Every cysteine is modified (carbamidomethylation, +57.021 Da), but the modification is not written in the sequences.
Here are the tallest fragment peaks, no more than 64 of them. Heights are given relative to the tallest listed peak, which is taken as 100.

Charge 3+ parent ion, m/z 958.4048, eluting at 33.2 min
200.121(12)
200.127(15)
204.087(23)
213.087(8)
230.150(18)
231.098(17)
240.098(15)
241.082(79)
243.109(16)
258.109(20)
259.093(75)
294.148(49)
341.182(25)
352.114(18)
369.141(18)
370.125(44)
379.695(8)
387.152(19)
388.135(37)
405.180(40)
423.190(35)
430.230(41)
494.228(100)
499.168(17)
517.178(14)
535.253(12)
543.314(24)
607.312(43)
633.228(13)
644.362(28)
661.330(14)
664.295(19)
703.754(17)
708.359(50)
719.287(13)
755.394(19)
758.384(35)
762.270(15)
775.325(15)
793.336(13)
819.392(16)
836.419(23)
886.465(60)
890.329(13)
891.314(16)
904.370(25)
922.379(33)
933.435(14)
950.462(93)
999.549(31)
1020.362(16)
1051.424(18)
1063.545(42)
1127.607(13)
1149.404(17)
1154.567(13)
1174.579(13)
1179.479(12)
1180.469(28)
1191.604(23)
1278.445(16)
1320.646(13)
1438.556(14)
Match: QPS[Phospho]KEEEEEEEEEQLNQTLAEM[Oxidation]K
Estimated probability: 0.90
PTMs: phosphorylation on S3 and oxidation on M22
Molecular formula: C113H182N29O54PS
Matched intensity: 75%
Backbone bonds with an ion: 10 of 22
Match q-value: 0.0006
Protein's organism: Homo sapiens
Residues whose order the peaks leave open: Q1-E12, M22-K23
Assignments:
200.121(12) (unknown)
200.127(15) (unknown)
204.087(23) (unknown)
213.087(8) (unknown)
230.150(18) (y2-CH4SO)
231.098(17) (int(EE-CO))
240.098(15) (int(EQ-H2O))
241.082(79) (int(EE-H2O))
243.109(16) (int(NQ))
258.109(20) (int(EQ))
259.093(75) (int(EE))
294.148(49) (y2)
341.182(25) (unknown)
352.114(18) (unknown)
369.141(18) (int(EEQ-H2O))
370.125(44) (int(EEE-H2O))
379.695(8) (unknown)
387.152(19) (int(EEQ))
388.135(37) (int(EEE))
405.180(40) (y3-H2O)
423.190(35) (y3)
430.230(41) (y4-CH4SO)
494.228(100) (y4)
499.168(17) (unknown)
517.178(14) (int(EEEE))
535.253(12) (unknown)
543.314(24) (y5-CH4SO)
607.312(43) (y5)
633.228(13) (b5-NH3)
644.362(28) (y6-CH4SO)
661.330(14) (unknown)
664.295(19) (unknown)
703.754(17) (b11-H2O^2)
708.359(50) (y6)
719.287(13) (unknown)
755.394(19) (unknown)
758.384(35) (unknown)
762.270(15) (b6-NH3)
775.325(15) (unknown)
793.336(13) (unknown)
819.392(16) (y7-NH3)
836.419(23) (y7)
886.465(60) (y8-CH4SO)
890.329(13) (b7-H2O)
891.314(16) (b7-NH3)
904.370(25) (unknown)
922.379(33) (unknown)
933.435(14) (y8-NH3)
950.462(93) (y8)
999.549(31) (y9-CH4SO)
1020.362(16) (b8-NH3)
1051.424(18) (unknown)
1063.545(42) (y9)
1127.607(13) (y10-CH4SO)
1149.404(17) (b9-NH3)
1154.567(13) (unknown)
1174.579(13) (y10-NH3)
1179.479(12) (unknown)
1180.469(28) (unknown)
1191.604(23) (y10)
1278.445(16) (b10-NH3)
1320.646(13) (y11)
1438.556(14) (unknown)

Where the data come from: The sample analysed here came from Homo sapiens. Conditions of this sample: strain: U2OS; material: cells; genotype: stable HA-RelA expression; treatment: vehicle (DMSO); dose: 0.1% DMSO; time: 120 min; medium: DMEM with 10% FBS; extract: anti-HA RelA immunoprecipitation, TiO2 phosphopeptide enrichment. Cleaved with trypsin. MS2 spectra: HCD, acquired on Q Exactive HF.